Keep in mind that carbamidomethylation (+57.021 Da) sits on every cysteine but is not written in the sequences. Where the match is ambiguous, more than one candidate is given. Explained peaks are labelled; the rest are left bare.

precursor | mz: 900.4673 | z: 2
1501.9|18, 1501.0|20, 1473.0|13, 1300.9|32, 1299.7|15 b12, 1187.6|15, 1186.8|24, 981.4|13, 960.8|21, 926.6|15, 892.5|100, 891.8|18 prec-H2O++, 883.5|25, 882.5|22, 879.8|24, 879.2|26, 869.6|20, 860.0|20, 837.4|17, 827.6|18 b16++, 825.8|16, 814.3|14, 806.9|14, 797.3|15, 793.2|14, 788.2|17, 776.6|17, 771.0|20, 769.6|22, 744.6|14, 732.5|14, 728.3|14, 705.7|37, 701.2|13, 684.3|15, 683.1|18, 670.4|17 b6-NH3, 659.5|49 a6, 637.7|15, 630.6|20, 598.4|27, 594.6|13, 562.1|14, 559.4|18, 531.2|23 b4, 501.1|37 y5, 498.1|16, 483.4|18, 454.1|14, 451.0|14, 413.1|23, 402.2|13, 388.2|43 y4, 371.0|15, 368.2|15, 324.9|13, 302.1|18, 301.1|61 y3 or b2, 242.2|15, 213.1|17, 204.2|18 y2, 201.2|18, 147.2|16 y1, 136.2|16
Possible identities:
1. [+43.0058]-RTMVVGPNCAGIISPGK - very low
Measured neutral mass: 1798.920 Da

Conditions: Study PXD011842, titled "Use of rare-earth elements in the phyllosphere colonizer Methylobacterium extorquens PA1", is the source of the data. The sample comes from Methylorubrum extorquens PA1. The digest was prepared with trypsin. The instrument was Orbitrap Fusion, and the fragmentation method was HCD. Low-resolution MS/MS; allow 0.5 m/z on fragment masses.